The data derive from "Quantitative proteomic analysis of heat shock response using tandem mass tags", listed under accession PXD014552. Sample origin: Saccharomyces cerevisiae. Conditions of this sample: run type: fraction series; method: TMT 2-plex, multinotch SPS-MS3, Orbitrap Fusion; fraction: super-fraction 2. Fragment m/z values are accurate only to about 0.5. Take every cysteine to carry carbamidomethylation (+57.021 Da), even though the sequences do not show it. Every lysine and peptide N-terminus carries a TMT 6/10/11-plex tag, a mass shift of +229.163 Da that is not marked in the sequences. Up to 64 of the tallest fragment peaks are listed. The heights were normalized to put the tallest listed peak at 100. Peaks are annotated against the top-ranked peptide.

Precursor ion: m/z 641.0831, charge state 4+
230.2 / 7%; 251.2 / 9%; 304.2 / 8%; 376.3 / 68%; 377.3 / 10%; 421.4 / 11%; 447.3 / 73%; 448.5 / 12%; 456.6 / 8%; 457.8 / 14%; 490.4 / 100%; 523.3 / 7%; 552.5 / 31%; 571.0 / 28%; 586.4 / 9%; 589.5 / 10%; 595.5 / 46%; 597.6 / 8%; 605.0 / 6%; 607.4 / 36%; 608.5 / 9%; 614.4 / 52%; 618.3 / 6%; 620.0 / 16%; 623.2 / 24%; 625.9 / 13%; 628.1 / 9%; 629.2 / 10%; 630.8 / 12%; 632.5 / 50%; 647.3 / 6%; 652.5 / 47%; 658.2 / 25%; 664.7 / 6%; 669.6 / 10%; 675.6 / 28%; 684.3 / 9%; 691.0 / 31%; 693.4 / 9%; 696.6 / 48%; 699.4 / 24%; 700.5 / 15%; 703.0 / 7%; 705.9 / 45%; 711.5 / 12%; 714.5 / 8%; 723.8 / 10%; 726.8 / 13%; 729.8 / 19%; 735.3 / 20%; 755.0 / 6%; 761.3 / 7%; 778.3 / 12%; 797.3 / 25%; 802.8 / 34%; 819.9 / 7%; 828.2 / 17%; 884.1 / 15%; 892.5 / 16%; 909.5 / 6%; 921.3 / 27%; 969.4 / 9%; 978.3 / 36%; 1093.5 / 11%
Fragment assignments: 376.3 (y1+), 447.3 (y2+), 607.4 (y3+), 304.2 (y3++), 778.3 (y5+), 1093.5 (y8+), 605.0 (y9++), 711.5 (y11++), 251.2 (b2++), 614.4 (b3+), 421.4 (b5++), 571.0 (b8++), 735.3 (b11++), 490.4 (b11+++), 828.2 (b13++), 552.5 (b13+++), 892.5 (b14++), 595.5 (b14+++), 921.3 (b15++), 978.3 (b16++), 652.5 (b16+++), 705.9 (b17+++), 761.3 (y5-NH3+), 586.4 (a3+), 377.3 (y1+ 13C), 448.5 (y2+ 13C), 608.5 (y3+ 13C)
Possible identities:
1. RDLLNALDRGDGEEGNCAK - firm, 99%
Modified residues: only the fixed ones
Elemental formula: C99[13C]8H179N31[15N]2O37S
Mass error: -1.4 ppm
Matched intensity: 57%
Backbone bonds with an ion: 12 of 18
Source protein: Ammonia transport outward protein 3 (ATO3, Q12359)
Neutral mass: 2560.303 Da